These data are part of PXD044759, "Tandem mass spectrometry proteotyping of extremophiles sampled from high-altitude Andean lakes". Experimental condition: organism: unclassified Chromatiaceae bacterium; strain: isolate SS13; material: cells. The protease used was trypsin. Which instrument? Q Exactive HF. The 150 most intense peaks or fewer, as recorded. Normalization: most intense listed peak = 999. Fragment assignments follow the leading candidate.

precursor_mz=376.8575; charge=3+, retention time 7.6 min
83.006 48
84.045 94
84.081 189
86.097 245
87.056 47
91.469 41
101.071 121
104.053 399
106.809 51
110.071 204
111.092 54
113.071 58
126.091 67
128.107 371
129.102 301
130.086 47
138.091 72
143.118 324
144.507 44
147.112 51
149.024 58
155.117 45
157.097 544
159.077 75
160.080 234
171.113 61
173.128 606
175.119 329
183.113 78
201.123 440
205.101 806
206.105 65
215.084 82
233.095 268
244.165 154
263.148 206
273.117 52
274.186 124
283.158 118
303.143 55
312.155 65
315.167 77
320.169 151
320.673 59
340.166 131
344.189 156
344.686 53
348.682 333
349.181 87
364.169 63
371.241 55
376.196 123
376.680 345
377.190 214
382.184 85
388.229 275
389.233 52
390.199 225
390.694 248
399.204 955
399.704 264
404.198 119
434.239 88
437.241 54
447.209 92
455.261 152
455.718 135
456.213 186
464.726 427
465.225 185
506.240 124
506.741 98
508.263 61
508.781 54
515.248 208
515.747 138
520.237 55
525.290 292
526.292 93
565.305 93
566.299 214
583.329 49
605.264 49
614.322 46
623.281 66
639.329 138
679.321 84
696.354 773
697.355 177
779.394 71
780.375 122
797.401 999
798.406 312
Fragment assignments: 87.056 = immonium N | 104.053 = immonium M | 110.071 = immonium H | 159.077 = int. TG | 173.128 = a2 | 175.119 = y1 | 183.113 = b2-18 | 201.123 = b2 | 205.101 = int. TM-28 | 206.105 = int. TM-28 iso1 | 215.084 = int. TM-18 | 233.095 = int. TM | 263.148 = y4^2 | 273.117 = int. TGN | 274.186 = y2 | 320.169 = y5^2 | 320.673 = y5^2 iso1 | 340.166 = y6-17^2 | 348.682 = y6^2 | 349.181 = y6^2 iso1 | 388.229 = y3 | 389.233 = y3 iso1 | 390.199 = y7-18^2 | 390.694 = y7-17^2 | 399.204 = y7^2 | 399.704 = y7^2 iso1 | 455.718 = y8-18^2 | 456.213 = y8-17^2 | 464.726 = y8^2 | 465.225 = y8^2 iso1 | 506.240 = y9-18^2 | 506.741 = y9-18^2 iso1 | 508.263 = y4-17 | 515.248 = y9^2 | 515.747 = y9^2 iso1 | 525.290 = y4 | 526.292 = y4 iso1 | 639.329 = y5 | 679.321 = y6-17 | 696.354 = y6 | 697.355 = y6 iso1 | 779.394 = y7-18 | 780.375 = y7-17 | 797.401 = y7 | 798.406 = y7 iso1
Proposed peptides: {"VTMTGNHNVR": "confident"}
Molecular formula: C45H77N17O15S | Monoisotopic mass: 1127.5506 Da | Precursor mass error: +0.1 ppm | Explained intensity: 66% | Cleavages seen: 9 of 9 | Order not fixed by the main ion series: none